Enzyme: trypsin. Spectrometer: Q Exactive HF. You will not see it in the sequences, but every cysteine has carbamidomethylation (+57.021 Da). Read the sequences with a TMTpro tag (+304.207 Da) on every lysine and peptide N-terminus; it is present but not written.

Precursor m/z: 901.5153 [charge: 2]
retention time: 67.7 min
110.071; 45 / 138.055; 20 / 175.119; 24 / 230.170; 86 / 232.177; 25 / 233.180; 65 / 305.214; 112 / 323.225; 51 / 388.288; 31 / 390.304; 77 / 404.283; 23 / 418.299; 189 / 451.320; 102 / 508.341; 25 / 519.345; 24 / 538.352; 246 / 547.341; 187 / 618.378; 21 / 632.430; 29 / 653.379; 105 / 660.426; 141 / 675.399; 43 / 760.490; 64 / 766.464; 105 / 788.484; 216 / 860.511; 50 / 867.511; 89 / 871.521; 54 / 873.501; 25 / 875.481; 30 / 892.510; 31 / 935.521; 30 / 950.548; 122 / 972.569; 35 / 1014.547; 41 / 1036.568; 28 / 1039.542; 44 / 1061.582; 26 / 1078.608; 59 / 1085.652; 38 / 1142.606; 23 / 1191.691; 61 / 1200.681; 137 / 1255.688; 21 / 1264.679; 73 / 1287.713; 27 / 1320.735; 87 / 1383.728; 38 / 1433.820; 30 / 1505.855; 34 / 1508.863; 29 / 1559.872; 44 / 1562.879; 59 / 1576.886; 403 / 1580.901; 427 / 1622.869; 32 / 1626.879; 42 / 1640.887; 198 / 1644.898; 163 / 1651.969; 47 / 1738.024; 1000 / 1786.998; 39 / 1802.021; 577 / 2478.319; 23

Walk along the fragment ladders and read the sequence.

A precursor at m/z 901.5153 with charge 2+ means a neutral mass of 1801.016 Da.

Here is the y series, read from the C-terminus and starting from water plus a proton (19.018):
y1 451.320: +432.302 = K(+304.21)
y2 538.352: +87.032 = S
y3 653.379: +115.027 = D
y4 766.464: +113.085 = L/I
y5 867.511: +101.047 = T
y6 1014.547: +147.036 = M(+15.99)
y7 1142.606: +128.059 = Q
y8 1255.688: +113.082 = L/I
Intact peptide (MH+) less the final y ion: 546.34 = a gap consistent with E + L/I, after taking off the terminal +304.21

b series, reading in from the N-terminus, initial value a proton (1.007):
b1 418.299: +417.292 = L/I with the terminal +304.21
b2 547.341: +129.042 = E
b3 660.426: +113.085 = L/I
b4 788.484: +128.058 = Q
b5 935.521: +147.037 = M(+15.99)
b6 1036.568: +101.047 = T
b8 1264.679: +228.111 = a gap consistent with D + L/I, or E + V, or M + P
From the final b ion to the full peptide (MH+, water subtracted): 519.33 = a gap consistent with K(+304.21) + S

For the matched peptide, IELQM(ox)TLDSK, the calculated mass is 1801.015 Da. The steps do not tell L from I, so the letters chosen there are not shown by the ladders.

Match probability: 99%
Identified fragments: 451.320: y1; 538.352: y2; 653.379: y3; 766.464: y4; 867.511: y5; 1014.547: y6; 1142.606: y7; 1255.688: y8; 418.299: b1; 547.341: b2; 660.426: b3; 788.484: b4; 935.521: b5; 1036.568: b6; 1264.679: b8; 950.548: y6-CH4SO; 1078.608: y7-CH4SO; 1191.691: y8-CH4SO; 1320.735: y9-CH4SO; 871.521: b5-CH4SO; 972.569: b6-CH4SO; 1085.652: b7-CH4SO; 1200.681: b8-CH4SO; 1287.713: b9-CH4SO; 390.304: a1; 519.345: a2; 632.430: a3; 760.490: a4; 892.510: prec-H2O++; 1802.021: prec; 305.214: tag ion